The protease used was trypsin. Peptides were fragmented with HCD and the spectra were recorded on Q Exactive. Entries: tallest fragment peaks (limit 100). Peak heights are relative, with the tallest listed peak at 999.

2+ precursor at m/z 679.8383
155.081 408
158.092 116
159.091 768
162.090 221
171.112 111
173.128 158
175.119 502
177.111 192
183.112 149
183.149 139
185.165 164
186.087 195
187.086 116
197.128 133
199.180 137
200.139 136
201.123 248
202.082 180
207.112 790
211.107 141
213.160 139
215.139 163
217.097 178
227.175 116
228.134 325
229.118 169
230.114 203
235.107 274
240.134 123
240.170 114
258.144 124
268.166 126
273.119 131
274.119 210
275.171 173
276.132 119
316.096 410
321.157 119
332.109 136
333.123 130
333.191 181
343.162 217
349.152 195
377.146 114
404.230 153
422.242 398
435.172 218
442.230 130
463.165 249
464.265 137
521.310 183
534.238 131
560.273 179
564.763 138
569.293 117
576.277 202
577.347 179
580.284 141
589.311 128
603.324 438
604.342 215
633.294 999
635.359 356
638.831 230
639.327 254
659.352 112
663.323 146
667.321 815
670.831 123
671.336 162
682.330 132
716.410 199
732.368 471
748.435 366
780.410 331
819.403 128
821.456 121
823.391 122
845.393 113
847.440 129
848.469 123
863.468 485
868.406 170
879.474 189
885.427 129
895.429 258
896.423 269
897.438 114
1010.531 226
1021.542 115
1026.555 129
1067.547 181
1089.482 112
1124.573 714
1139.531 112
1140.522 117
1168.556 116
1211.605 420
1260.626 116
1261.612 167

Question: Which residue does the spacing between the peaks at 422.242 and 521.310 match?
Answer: The distance between the peaks is 99.068, which fits the residue mass of valine (V), 99.068.

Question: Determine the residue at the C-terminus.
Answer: Lysine, i.e. K.

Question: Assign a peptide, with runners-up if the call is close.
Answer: FSGGFDINVFQK (confidence 99%)

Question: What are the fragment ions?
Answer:
202.082 → int SGG
207.112 → a2
217.097 → b2-H2O
235.107 → b2
258.144 → y2-NH3
274.119 → b3-H2O
275.171 → y2
321.157 → a4
343.162 → int DIN
349.152 → b4
377.146 → int GGFD
404.230 → y3-H2O
422.242 → y3
442.230 → int DINV
521.310 → y4
635.359 → y5
670.831 → parent-H2O²⁺
671.336 → parent-NH3²⁺
748.435 → y6
863.468 → y7
1010.531 → y8
1067.547 → y9
1124.573 → y10
1211.605 → y11